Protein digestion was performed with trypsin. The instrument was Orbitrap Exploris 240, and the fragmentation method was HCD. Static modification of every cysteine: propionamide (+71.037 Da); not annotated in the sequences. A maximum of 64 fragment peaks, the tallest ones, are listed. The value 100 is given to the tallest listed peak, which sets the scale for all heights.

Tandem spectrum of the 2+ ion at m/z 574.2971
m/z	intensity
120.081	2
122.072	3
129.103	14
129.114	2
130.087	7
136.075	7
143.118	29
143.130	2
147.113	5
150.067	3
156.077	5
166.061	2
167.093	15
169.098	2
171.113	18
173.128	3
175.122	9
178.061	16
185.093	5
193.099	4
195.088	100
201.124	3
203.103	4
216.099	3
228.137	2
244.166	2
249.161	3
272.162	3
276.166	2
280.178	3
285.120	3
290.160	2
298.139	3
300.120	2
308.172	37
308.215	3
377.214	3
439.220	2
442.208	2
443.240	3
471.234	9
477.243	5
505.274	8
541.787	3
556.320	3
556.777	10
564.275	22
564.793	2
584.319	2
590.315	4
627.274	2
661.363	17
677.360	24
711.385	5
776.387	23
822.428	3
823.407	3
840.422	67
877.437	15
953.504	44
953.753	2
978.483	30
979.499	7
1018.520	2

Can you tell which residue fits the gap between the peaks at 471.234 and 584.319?
Difference 113.085, in line with leucine or isoleucine (L/I) (residue mass 113.084).

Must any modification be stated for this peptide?
No, there is none to report.

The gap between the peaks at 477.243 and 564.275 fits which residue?
The step is 87.032; serine (S) has residue mass 87.032 and matches it.

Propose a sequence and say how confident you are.
GHIYISGSASR
Confidence: confident

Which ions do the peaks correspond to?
[(129.11, "R immonium"), (136.08, "Y immonium"), (167.09, "a2"), (173.13, "int(IS-CO)"), (175.12, "y1"), (195.09, "b2"), (201.12, "int(IS)"), (216.10, "int(GSA)"), (280.18, "a3"), (290.16, "b3-H2O"), (308.17, "b3"), (443.24, "a4"), (471.23, "b4"), (477.24, "y5"), (564.28, "y6"), (584.32, "b5"), (677.36, "y7"), (840.42, "y8"), (953.50, "y9")]

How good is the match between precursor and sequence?
Theory gives m/z 574.2964; the error is then +1.3 ppm.